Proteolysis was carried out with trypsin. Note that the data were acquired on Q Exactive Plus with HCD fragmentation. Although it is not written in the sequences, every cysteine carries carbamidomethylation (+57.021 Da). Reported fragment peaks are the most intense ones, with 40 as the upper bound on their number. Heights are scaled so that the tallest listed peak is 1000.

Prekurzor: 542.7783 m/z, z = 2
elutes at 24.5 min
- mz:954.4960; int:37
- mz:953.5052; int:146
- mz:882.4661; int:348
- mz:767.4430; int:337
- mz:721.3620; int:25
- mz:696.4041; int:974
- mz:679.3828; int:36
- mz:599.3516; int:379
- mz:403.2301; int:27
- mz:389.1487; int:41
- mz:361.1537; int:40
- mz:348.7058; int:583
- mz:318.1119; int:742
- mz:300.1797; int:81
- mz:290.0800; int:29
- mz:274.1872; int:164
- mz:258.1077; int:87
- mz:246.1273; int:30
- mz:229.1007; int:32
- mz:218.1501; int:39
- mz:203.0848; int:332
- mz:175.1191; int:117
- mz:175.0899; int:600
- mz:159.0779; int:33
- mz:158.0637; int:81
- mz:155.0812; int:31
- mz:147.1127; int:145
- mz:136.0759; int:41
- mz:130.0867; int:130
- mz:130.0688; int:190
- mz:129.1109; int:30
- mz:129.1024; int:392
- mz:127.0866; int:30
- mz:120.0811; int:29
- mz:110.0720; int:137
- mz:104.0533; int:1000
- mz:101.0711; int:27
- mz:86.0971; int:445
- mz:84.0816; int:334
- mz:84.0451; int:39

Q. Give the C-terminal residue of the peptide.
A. Arginine, written R.

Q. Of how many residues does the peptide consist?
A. Its length is 10 residues.

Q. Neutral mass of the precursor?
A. That works out to 1083.542 Da: (m/z − 1.00728) × 2.

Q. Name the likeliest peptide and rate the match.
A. MADAPPVEVR [near certain]

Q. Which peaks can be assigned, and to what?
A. [(175.1191, "y1"), (274.1872, "y2"), (403.2301, "y3"), (599.3516, "y5"), (300.1797, "y5^2+"), (696.4041, "y6"), (348.7058, "y6^2+"), (767.4430, "y7"), (882.4661, "y8"), (953.5052, "y9"), (203.0848, "b2"), (318.1119, "b3"), (389.1487, "b4"), (679.3828, "y6-17"), (175.0899, "a2"), (361.1537, "a4"), (258.1077, "ADA internal"), (84.0451, "immonium E-18"), (104.0533, "immonium M")]